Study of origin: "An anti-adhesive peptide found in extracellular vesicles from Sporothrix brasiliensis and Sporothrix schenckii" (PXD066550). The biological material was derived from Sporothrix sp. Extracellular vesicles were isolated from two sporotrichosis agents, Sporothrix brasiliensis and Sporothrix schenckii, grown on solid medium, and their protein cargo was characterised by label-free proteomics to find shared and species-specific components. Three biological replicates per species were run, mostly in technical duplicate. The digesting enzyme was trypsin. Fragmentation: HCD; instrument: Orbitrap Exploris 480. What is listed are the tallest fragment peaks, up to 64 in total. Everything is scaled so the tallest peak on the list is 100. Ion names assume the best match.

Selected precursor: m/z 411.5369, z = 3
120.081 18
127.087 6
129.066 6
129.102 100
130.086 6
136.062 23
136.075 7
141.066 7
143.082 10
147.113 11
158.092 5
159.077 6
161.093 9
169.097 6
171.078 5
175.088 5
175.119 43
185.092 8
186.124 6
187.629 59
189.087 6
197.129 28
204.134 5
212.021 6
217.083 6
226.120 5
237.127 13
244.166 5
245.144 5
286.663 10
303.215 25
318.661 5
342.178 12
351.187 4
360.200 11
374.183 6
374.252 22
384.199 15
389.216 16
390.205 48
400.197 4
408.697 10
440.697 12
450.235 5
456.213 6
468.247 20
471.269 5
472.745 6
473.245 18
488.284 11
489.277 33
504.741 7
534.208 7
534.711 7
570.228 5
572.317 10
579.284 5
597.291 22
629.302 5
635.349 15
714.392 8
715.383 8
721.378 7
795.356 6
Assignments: y1 +R = 175.119, y2 +K = 303.215, y3 +A = 374.252, y3++ = 187.629, y4 +D = 489.277, y4++ = 245.144, y5++ +M[Oxidation] = 318.661, y7++ +DE = 440.697, y8++ +K = 504.741, b4 = 468.247, b5 +E = 597.291, y1-NH3 = 158.092, y4-H2O = 471.269, y5-CH4SO = 572.317, y5-CH4SO++ = 286.663, y7-CH4SO++ = 408.697, y8-CH4SO++ = 472.745, b4-H2O = 450.235, b5-H2O = 579.284, b7-CH4SO = 795.356, a2 = 197.129, p-CH4SO+++ = 390.205
Candidates, best first:
1. [Gln->pyro-Glu]-QLKDEM[Oxidation]DAKR	99%
PTMs: cyclisation to pyroglutamate on the N-terminus and oxidation on M6
Chemical formula: C50H85N15O19S
Monoisotopic mass: 1231.5867 Da
Backbone bonds with an ion: 8 of 9
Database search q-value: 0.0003
From protein: Ribosomal protein L19 (RPL19B, A0ABP0BMC4)
Residues: 199-208
Observed mass: 1231.589 Da
Stretches of unproven order: Q1-L2